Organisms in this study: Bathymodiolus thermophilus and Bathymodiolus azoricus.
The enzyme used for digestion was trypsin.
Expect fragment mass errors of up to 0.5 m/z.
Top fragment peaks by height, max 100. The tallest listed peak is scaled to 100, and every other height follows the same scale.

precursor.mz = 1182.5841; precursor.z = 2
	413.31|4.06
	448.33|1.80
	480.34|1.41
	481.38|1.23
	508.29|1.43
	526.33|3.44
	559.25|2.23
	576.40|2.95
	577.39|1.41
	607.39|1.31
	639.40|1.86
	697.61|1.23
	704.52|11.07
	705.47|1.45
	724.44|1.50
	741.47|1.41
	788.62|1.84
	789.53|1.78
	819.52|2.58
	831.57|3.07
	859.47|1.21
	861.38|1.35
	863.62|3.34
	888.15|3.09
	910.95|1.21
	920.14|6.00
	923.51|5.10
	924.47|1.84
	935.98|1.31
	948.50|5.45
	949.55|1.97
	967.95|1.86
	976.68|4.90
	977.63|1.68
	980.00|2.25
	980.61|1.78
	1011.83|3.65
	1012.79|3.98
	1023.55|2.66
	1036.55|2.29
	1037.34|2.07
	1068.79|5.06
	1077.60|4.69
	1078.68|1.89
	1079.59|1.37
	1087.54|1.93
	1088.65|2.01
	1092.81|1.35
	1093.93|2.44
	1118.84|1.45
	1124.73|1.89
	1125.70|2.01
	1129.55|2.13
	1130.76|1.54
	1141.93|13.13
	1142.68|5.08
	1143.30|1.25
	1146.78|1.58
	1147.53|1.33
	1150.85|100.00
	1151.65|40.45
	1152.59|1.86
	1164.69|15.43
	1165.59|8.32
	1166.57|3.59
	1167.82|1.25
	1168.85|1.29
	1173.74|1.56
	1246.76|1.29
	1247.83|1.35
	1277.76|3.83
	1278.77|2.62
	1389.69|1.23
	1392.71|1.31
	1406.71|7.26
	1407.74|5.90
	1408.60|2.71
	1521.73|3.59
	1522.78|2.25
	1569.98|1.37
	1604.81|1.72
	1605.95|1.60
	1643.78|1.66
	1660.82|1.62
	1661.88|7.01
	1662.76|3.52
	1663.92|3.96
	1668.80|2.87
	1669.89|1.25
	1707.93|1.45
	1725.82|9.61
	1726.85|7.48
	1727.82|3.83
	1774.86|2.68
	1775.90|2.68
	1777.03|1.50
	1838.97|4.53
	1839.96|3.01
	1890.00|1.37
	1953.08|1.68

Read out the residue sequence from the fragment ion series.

The precursor's neutral mass is 2363.154 Da, given m/z 1182.5841 and charge 2+.

y series, read from the C-terminus, starting from water plus a proton (19.018):
y? 448.33: +429.31 = residues left unassigned
y? 576.40: +128.07 = K/Q
y? 704.52: +128.12 = K/Q
y? 819.52: +115.00 = D
y? 948.50: +128.98 = E
y? 1077.60: +129.10 = E
y? 1164.69: +87.09 = S
y? 1277.76: +113.07 = L/I
y? 1406.71: +128.95 = E
y? 1521.73: +115.02 = D
y? 1668.80: +147.07 = maybe F, or M(+15.99)
y? 1725.82: +57.02 = G
y? 1838.97: +113.15 = L/I
Intact peptide (MH+) less the final y ion: 525.19 = residues left unassigned

b series, read from the N-terminus, beginning at a proton (1.007):
b? 413.31: +412.30 = residues left unassigned
b? 526.33: +113.02 = L/I

Combined: (412.30 Da)LLG(147.07 Da)DELSEED(K/Q)(K/Q)(429.31 Da). These steps give only the mass of each gap. L is written for L/I.

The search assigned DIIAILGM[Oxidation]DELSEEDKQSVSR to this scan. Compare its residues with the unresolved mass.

- DIIA: calculated 412.232, observed 412.30
- M[Oxidation]: calculated 147.035, observed 147.07
- SVSR: calculated 429.234, observed 429.31
The whole peptide comes to 2363.153 Da, against 2363.154 measured.

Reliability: almost certain
Interpreted peaks:
- b4, 413.31
- y4, 448.33
- b5, 526.33
- y5, 576.40
- y5 isotope, 577.39
- y6, 704.52
- y6 isotope, 705.47
- y7, 819.52
- y15++, 863.62
- y16++, 920.14
- y8, 948.50
- y8 isotope, 949.55
- y17++, 976.68
- y19++, 1068.79
- y9, 1077.60
- y9 isotope, 1078.68
- y10, 1164.69
- y10 isotope, 1165.59
- y11, 1277.76
- y11 isotope, 1278.77
- y12, 1406.71
- y12 isotope, 1407.74
- y13, 1521.73
- y13 isotope, 1522.78
- y14, 1668.80
- y14 isotope, 1669.89
- y15, 1725.82
- y15 isotope, 1726.85
- y16, 1838.97
- y16 isotope, 1839.96